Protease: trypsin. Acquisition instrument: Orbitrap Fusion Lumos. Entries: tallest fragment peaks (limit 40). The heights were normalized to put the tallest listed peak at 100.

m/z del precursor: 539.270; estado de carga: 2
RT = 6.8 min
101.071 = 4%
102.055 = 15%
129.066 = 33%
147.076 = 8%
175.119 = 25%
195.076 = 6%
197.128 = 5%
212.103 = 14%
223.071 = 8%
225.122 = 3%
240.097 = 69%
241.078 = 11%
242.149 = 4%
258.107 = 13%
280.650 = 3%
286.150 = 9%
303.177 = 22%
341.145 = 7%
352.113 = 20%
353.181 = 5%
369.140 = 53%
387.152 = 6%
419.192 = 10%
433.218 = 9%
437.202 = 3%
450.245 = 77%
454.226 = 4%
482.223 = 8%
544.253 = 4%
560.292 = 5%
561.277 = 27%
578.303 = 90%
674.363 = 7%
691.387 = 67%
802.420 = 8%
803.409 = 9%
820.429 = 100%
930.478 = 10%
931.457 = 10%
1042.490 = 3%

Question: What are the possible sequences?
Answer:
- EQELQFQR [0.99]

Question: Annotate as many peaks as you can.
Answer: 101.07 -> Q immonium | 102.06 -> a1 | 175.12 -> y1 | 240.10 -> b2-H2O | 241.08 -> b2-NH3 | 242.15 -> internal LQ | 258.11 -> b2 | 286.15 -> y2-NH3 | 303.18 -> y2 | 369.14 -> b3-H2O | 387.15 -> b3 | 433.22 -> y3-NH3 | 450.25 -> y3 | 482.22 -> b4-H2O | 560.29 -> y4-H2O | 561.28 -> y4-NH3 | 578.30 -> y4 | 674.36 -> y5-NH3 | 691.39 -> y5 | 802.42 -> y6-H2O | 803.41 -> y6-NH3 | 820.43 -> y6 | 930.48 -> y7-H2O | 931.46 -> y7-NH3

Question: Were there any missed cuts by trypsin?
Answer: Missed cleavages: none.